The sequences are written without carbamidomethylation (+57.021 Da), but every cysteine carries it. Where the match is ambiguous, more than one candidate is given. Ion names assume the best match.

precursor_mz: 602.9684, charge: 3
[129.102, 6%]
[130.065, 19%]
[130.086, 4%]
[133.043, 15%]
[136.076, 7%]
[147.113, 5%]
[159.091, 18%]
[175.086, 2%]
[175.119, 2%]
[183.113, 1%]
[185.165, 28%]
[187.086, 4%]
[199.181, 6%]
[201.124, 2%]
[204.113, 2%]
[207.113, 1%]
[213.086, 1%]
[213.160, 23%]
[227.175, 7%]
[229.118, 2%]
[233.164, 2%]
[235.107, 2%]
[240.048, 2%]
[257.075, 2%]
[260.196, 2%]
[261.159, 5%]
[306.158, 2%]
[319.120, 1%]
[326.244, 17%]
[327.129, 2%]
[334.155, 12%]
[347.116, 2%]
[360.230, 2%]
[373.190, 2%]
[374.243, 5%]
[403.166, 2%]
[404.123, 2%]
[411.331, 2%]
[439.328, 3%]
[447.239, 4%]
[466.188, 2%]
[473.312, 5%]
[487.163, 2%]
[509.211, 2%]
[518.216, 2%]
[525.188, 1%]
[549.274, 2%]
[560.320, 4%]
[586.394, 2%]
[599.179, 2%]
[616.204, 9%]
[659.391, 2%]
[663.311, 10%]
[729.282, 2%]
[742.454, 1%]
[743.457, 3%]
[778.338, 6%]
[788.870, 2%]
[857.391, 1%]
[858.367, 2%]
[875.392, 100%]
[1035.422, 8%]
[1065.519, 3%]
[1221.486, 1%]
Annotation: 875.392: y7, 185.165: a2, 213.160: b2, 159.091: imm(W), 326.244: b3, 133.043: imm(C(cam)), 334.155: internal FW, 663.311: y5, 616.204: internal PDNCE, 1035.422: y8, 227.175: internal LI, 129.102: y1-H2O, 199.181: internal LI-CO, 778.338: y6, 473.312: internal VLIF, 147.113: y1, 374.243: internal LIF, 261.159: internal IF, 447.239: internal IFW, 560.320: internal LIFW, 130.086: y1-NH3, 439.328: b4, 729.282: internal PDNCEI, 509.211: y8-H2O^2, 518.216: y8^2, 347.116: internal WC, 586.394: b5, 306.158: internal FW-CO, 260.196: y2, 788.870: y12-H2O^2, 549.274: y4, 233.164: internal IF-CO, 327.129: internal PDN, 404.123: internal NCE, 403.166: internal CEI, 858.367: y7-NH3, 411.331: a4, 487.163: internal CPDN, 319.120: internal WC-CO, 213.086: internal PD, 1221.486: y9, 857.391: y7-H2O
Ranked matches: {"LVLIFWCPDNCEIK": "high"}
Formula: C83H127N19O22S2 | Calculated monoisotopic mass: 1805.8844 Da | Matched intensity: 84% | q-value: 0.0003 | Source protein: ADF-H domain-containing protein (NEMVEDRAFT_v1g236923, A7S4X7) | Position in protein: 83-96 | Precursor neutral mass: 1805.883 Da | Residues whose order the peaks leave open: L1-V2, C11-E12

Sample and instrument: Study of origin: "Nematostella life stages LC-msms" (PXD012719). The sample analysed here came from Nematostella vectensis. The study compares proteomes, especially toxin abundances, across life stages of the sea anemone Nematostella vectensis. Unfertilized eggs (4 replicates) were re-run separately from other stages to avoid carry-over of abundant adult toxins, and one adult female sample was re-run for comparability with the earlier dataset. Peptides were generated by digestion with trypsin. Analysis was carried out on Q Exactive. The peak lists were processed by MaxQuant, which moves fragments of known charge to their 1+ m/z.